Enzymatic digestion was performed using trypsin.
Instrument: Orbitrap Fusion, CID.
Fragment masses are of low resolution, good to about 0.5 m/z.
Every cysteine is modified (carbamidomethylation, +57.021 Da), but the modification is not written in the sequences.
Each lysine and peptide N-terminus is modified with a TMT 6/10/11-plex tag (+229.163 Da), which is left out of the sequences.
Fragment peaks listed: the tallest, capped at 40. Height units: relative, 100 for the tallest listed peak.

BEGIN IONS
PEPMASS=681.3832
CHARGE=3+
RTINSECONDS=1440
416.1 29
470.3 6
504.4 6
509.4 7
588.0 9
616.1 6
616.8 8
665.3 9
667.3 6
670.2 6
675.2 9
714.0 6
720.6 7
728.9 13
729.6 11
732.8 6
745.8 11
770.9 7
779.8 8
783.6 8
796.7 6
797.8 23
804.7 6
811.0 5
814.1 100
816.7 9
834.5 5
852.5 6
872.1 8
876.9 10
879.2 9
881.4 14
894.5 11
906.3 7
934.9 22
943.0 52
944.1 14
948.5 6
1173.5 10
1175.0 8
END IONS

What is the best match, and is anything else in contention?
ADSLPRPQGITVQFAGR - firm, 99%

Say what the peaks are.
416.1 [b2] | 616.1 [b4] | 665.3 [y12^2] | 714.0 [y13^2] | 732.8 [b12^2] | 814.1 [y15^2] | 852.5 [b6-NH3] | 906.3 [b15^2] | 934.9 [b16^2] | 1173.5 [y11]